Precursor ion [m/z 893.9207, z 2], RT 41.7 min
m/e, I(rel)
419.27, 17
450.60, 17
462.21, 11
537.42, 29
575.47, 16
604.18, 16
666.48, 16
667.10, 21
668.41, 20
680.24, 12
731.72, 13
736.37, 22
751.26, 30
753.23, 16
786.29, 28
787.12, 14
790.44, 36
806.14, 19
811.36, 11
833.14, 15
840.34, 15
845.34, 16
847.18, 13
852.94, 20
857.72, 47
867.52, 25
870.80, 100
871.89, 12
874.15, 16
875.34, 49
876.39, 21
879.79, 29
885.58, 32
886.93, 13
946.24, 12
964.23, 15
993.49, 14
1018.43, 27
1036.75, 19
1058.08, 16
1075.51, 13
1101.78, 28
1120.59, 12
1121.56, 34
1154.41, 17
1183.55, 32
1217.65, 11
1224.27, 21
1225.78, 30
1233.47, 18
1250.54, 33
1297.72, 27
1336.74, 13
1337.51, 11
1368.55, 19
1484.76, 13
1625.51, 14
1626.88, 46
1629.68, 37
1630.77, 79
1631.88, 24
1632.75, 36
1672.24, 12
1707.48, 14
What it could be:
1. [TMTpro]-NANC[Carbamidomethyl]S[Formyl]IEESFQR, probability 60%
2. something unlisted, probability 40%
Marked peaks: 1121.56 b7, 1250.54 b8, 1183.55 y9, 537.42 y4, 1297.72 y10, 736.37 a4, 1368.55 y11, 1233.47 b8-NH3, 419.27 b1, 604.18 b3, 666.48 y5, 1484.76 b10, 462.21 a2

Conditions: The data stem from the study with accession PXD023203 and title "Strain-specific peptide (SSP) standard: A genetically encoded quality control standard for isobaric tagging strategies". Sampled organism(s): Mus musculus. Experimental condition: material: liver; mixed channels: liver from 8 mouse strains (129S1/SvImJ, A/J, C57BL/6J, CAST/EiJ, NOD/ShiLtJ, NZO/HlLtJ, PWK/PhJ, WSB/EiJ). Proteins were subjected to digestion with trypsin. Spectra were recorded on Orbitrap Eclipse using CID fragmentation. MS2 resolution: low (0.5 m/z tolerance).